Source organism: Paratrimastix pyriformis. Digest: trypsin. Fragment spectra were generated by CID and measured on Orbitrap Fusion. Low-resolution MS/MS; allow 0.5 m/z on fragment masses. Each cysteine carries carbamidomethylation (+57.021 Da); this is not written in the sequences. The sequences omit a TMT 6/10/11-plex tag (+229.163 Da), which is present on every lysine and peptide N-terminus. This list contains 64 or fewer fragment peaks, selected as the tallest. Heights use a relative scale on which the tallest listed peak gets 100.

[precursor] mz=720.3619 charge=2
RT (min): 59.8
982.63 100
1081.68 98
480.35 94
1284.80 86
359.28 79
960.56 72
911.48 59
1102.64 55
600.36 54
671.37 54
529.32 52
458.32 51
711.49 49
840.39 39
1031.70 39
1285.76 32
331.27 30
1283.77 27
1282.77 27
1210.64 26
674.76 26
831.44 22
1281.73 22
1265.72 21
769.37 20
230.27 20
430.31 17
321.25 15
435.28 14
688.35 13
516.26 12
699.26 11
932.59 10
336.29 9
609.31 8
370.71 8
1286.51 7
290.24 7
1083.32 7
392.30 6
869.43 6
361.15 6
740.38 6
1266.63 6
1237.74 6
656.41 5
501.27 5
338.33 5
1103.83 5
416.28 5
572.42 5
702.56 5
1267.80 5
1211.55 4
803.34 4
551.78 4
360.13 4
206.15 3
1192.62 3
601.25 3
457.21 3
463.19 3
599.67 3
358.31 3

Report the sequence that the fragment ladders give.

The precursor, m/z 720.3619 with charge state 2+, has neutral mass 1438.709 Da.

y fragments, read from the C-terminus, starting with one water and one proton (19.018):
y2 338.33: +319.31 = a gap, perhaps R + Y
y4 480.35: +142.02 = maybe A + A
y5 609.31: +128.96 = E
y6 769.37: +160.06 = C(+57.02)
y7 840.39: +71.02 = A
y8 911.48: +71.09 = A
y9 982.63: +71.15 = A
y10 1081.68: +99.05 = V
Subtract the last y ion from the whole peptide (MH+): 358.04 = E with the terminal +229.16

In the b series, reading runs from the N-terminus and begins at a proton (1.007):
b1 359.28: +358.27 = E with the terminal +229.16
b2 458.32: +99.04 = V
b3 529.32: +71.00 = A
b4 600.36: +71.04 = A
b5 671.37: +71.01 = A
b6 831.44: +160.07 = C(+57.02)
b7 960.56: +129.12 = E
b8 1031.70: +71.14 = A
b9 1102.64: +70.94 = A
b10 1265.72: +163.08 = Y
Difference between MH+ less water and the last b ion: 155.99 = R

The peptide EVAAACEAAYR is the match, with a theoretical mass of 1438.708 Da.

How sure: high
Fragment ions:
982.63: y9
1081.68: y10
480.35: y4
359.28: b1
960.56: b7
911.48: y8
1102.64: b9
600.36: b4
671.37: b5
529.32: b3
458.32: b2
711.49: prec-H2O 2+
840.39: y7
1031.70: b8
331.27: a1
831.44: b6
1265.72: b10
769.37: y6
430.31: a2
321.25: y2-NH3
932.59: a7
609.31: y5
392.30: y3-NH3
1266.63: b10 iso1
1237.74: a10
501.27: a3
338.33: y2
1103.83: b9 iso1
572.42: a4
360.13: b1 iso1
601.25: b4 iso1